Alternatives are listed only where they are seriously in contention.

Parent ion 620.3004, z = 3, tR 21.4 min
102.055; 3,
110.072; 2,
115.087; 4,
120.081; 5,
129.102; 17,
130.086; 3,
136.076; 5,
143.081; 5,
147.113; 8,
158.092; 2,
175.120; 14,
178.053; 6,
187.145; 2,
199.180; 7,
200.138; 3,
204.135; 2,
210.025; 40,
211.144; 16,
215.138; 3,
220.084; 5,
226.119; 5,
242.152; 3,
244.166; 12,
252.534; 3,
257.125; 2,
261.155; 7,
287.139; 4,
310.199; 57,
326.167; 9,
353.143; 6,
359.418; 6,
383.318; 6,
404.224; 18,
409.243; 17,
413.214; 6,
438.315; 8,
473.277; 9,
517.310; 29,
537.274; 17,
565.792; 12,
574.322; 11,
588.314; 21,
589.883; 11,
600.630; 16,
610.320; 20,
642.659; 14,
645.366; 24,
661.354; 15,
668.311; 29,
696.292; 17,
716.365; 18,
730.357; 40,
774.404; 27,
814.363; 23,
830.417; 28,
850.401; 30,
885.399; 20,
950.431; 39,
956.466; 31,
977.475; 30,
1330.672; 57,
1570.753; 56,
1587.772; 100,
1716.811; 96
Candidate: AAEQEAREAEEQLSAAR (prob. 98%)
Formula: C74H123N25O31
Calculated mass: 1857.8817 Da
Matched intensity: 48%
Backbone bonds with an ion: 10 of 16
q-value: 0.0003
Protein's organism: Chlamydomonas reinhardtii
Stretches of unproven order: A6-E8, A9-E10, S14-A16
Fragment matches:
m/z 102.055: Imm-E
m/z 115.087: a2
m/z 143.081: b2
m/z 158.092: y1-17
m/z 175.120: y1
m/z 404.224: y4
m/z 517.310: y5
m/z 645.366: y6
m/z 730.357: y13(2+)
m/z 774.404: y7
m/z 850.401: y15-17(2+)
m/z 885.399: b8
m/z 956.466: y9-18
m/z 1330.672: y12
m/z 1570.753: y14-17
m/z 1587.772: y14
m/z 1716.811: y15

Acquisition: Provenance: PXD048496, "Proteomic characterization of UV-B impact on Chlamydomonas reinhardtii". The specimen is from Chlamydomonas reinhardtii. Sample conditions: material: cells, membrane-enriched pellet; treatment: control (UV-B blocked); time: 16 h; medium: High Salt Medium. Digestion enzyme: trypsin. Tandem mass spectra were obtained on Q Exactive HF.